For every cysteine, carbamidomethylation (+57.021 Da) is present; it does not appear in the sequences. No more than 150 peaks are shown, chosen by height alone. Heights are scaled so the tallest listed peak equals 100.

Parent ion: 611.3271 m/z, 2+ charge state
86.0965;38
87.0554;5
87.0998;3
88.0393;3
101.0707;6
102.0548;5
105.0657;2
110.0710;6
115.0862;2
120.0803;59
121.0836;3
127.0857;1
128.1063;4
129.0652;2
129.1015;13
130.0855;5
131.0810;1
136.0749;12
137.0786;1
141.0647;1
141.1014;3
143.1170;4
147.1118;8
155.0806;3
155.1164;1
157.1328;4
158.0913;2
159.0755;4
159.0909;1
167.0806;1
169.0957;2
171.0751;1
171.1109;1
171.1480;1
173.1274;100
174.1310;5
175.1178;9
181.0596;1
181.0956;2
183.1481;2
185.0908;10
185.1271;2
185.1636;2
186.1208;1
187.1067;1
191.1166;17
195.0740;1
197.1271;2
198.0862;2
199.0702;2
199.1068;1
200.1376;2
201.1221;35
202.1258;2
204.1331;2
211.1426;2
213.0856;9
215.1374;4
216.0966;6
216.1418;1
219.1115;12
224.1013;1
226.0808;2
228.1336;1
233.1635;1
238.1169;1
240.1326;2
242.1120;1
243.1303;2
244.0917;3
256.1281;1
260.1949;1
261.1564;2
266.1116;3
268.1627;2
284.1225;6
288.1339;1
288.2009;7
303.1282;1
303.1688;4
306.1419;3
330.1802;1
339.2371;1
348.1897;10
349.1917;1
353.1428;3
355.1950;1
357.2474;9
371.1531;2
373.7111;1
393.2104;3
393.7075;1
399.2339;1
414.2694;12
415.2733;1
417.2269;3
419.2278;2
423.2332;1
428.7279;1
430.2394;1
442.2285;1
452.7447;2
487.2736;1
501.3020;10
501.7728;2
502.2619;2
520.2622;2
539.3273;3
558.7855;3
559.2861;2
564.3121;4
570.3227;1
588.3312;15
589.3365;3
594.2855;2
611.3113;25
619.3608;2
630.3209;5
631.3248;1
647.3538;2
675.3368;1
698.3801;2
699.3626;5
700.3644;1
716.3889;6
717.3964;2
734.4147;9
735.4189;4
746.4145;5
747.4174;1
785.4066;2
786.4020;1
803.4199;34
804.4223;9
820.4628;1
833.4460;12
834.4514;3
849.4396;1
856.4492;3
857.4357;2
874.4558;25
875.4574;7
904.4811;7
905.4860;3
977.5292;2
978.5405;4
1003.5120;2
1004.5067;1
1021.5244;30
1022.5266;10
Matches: {"SIFASQSSGPLK": "confident, 99%"}
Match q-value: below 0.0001; Measured neutral mass: 1220.640 Da; Residues the ladder does not order: S1-I2
Fragment annotation:
86.10: L/I immonium
87.10: L/I immonium 13C
101.07: Q immonium
120.08: F immonium
121.08: F immonium 13C
127.09: internal GP-CO
129.10: y1-H2O+
130.09: y1-NH3+
131.08: internal AS-CO
141.06: internal AS-H2O
147.11: y1+
155.08: internal GP
159.08: internal AS
173.13: a2+
174.13: a2+ 13C
183.15: internal PL-CO
191.12: internal FA-CO
198.09: internal SQ-H2O
201.12: b2+
202.13: b2+ 13C
211.14: internal PL
216.10: internal SQ
219.11: internal FA
224.10: internal SGP-H2O
233.16: internal IF-CO
242.11: internal SGP
260.19: y2+
261.16: internal IF
268.16: internal GPL
288.13: internal FAS-H2O
303.13: internal SQS
306.14: internal FAS
330.18: b3-H2O+
339.24: y3-H2O+
348.19: b3+
349.19: b3+ 13C
355.20: internal SGPL
357.25: y3+
393.21: y8-H2O++
414.27: y4+
415.27: y4+ 13C
419.23: b4+
428.73: y9-H2O++
501.30: y5+
502.26: y10-H2O++
570.32: y6-H2O+
588.33: y6+
589.34: y6+ 13C
698.38: y7-H2O+
699.36: y7-NH3+
700.36: y7-NH3+ 13C
716.39: y7+
717.40: y7+ 13C
785.41: y8-H2O+
803.42: y8+
804.42: y8+ 13C
856.45: y9-H2O+
857.44: y9-NH3+
874.46: y9+
875.46: y9+ 13C
1003.51: y10-H2O+
1004.51: y10-H2O+ 13C
1021.52: y10+
1022.53: y10+ 13C

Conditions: In terms of species, the sample is from Phaeodactylum tricornutum. Conditions of this sample: material: cells. The digest was prepared with trypsin. Data acquired on Q Exactive Plus.